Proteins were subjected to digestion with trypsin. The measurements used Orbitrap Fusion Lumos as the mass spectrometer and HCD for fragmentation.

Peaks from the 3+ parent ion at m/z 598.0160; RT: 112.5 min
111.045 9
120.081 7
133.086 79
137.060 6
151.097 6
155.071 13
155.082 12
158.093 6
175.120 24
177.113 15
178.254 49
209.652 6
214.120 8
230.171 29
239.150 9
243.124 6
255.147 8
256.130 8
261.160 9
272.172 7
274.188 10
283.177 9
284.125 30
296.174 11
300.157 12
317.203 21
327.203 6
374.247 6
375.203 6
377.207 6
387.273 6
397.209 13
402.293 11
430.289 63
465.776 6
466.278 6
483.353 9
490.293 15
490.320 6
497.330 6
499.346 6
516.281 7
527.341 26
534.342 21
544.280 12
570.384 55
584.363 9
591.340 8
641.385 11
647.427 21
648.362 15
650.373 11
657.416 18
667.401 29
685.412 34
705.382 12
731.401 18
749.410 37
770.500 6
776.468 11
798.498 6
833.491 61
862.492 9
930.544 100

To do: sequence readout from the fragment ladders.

For precursor m/z 598.0160 and charge 3+: neutral mass 1791.026 Da.

The y ladder begins at 19.018 (water plus a proton) and is read from the C-terminus:
y1 175.120: +156.102 = R
y2 274.188: +99.068 = V
y3 387.273: +113.085 = L/I
y4 534.342: +147.069 = F
y5 647.427: +113.085 = L/I
y6 776.468: +129.041 = E
y7 833.491: +57.023 = G
y8 930.544: +97.053 = P
Whole peptide (MH+) minus the last y ion: 861.49 = a gap (residues unknown)

b series | from N-terminus | start H+ (1.007):
b1 377.207: +376.200 = M(+15.99) with the terminal +229.16
b2 490.293: +113.086 = L/I
b3 591.340: +101.047 = T
b4 648.362: +57.022 = G
b5 749.410: +101.048 = T
b6 862.492: +113.082 = L/I

Record: peptide (tmt)-M(ox)ITGTLPGELFIVR, matched; mass 1791.017 Da, calculated. The ladders do not distinguish L from I.

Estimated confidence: 99%
Annotation:
imm. F 120.08
y1-NH3 158.09
y1 175.12
whole tag 230.17
y2 274.19
internal PGE 284.13
internal GEL 300.16
internal LFI 374.25
b1 377.21
y3 387.27
internal LPGE 397.21
y8²⁺ 465.78
y8²⁺ M+1 466.28
b2 490.29
b3-CH4SO 527.34
y4 534.34
internal PGELF 544.28
b4-CH4SO 584.36
b3 591.34
y5 647.43
b4 648.36
b5-CH4SO 685.41
b5-H2O 731.40
b5 749.41
y6 776.47
b6-CH4SO 798.50
y7 833.49
b6 862.49
y8 930.54